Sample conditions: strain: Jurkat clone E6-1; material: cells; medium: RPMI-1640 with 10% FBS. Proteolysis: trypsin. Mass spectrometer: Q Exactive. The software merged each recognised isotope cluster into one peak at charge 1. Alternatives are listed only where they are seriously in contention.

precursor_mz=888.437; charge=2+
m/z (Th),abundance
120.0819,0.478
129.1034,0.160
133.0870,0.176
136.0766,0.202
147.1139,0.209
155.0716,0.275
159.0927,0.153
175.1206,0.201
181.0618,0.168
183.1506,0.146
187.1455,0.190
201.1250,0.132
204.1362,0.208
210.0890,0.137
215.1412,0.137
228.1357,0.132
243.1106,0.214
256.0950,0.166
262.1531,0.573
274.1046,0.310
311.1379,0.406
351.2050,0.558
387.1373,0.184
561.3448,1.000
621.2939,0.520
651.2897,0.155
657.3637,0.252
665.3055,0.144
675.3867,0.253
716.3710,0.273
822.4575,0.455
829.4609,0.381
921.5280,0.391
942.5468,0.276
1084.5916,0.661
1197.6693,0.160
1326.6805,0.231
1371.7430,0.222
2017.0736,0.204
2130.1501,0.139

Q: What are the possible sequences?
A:
  ESGMSSLYVFNPIFGK	high, 99%

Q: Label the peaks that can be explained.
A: 120.0819 -> imm F, 129.1034 -> y1-18, 136.0766 -> imm Y, 147.1139 -> y1, 201.1250 -> internal SL, 204.1362 -> y2, 256.0950 -> b3-18, 274.1046 -> b3, 351.2050 -> y3, 387.1373 -> b4-18, 561.3448 -> y5, 675.3867 -> y6, 822.4575 -> y7, 921.5280 -> y8, 1084.5916 -> y9, 1197.6693 -> y10, 1371.7430 -> y12